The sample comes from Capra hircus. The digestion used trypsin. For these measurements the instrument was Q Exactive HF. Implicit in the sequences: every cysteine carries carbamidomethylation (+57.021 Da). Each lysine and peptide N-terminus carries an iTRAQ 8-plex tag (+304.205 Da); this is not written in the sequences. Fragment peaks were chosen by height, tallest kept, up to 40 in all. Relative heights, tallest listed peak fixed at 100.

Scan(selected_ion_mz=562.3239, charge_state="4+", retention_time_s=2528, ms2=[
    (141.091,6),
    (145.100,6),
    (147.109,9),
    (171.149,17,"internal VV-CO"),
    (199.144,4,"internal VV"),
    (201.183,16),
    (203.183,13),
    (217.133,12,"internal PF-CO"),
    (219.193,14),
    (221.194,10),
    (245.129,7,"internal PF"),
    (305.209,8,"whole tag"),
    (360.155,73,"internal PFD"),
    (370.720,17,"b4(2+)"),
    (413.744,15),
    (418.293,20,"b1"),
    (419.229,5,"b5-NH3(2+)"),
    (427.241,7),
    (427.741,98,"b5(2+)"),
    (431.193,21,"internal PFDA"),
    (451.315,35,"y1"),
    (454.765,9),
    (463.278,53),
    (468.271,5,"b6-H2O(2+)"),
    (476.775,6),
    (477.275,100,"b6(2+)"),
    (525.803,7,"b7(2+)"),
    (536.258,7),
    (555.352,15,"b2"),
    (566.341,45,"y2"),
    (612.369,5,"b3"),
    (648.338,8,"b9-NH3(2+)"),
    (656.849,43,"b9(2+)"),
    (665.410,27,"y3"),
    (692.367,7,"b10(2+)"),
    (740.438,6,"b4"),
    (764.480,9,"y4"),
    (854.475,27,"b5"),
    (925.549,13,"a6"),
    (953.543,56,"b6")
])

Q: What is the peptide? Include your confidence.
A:
* IHGQNVPFDAVVVDK, high

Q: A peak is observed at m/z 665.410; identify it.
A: m/z 665.410, ion y3, the last 3 residues (VDK), charge 1+.

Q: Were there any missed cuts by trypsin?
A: Count: 0.

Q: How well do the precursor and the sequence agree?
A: The calculated m/z comes out at 562.3243, for an error of -0.7 ppm.